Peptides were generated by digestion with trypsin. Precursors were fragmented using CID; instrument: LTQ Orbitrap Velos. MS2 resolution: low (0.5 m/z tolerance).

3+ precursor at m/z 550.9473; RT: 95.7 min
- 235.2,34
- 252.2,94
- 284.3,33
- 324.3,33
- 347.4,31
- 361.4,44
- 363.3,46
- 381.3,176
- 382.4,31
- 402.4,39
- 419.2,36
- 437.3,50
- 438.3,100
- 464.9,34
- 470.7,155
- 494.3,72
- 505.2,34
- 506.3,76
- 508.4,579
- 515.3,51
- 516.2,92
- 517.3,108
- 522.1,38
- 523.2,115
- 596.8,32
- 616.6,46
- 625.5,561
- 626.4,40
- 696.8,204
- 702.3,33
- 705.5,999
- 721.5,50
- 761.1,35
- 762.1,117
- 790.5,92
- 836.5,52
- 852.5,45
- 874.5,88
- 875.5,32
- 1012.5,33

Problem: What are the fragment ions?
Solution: y2+ (284.3) | y6++ (361.4) | y3-H2O+ (363.3) | y3+ (381.3) | y3+ iso1 (382.4) | b4+ (402.4) | y12+++ (470.7) | y4+ (494.3) | y13+++ (508.4) | b10++ (523.2) | y10++ (596.8) | y11++ (625.5) | b7+ (702.3) | y12++ (705.5) | y6+ (721.5) | y13++ (762.1) | y14++ (790.5) | y7+ (836.5)

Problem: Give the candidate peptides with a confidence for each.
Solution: AGLC[Carbamidomethyl]GNELDNLLPHK
Probability correct: 0.99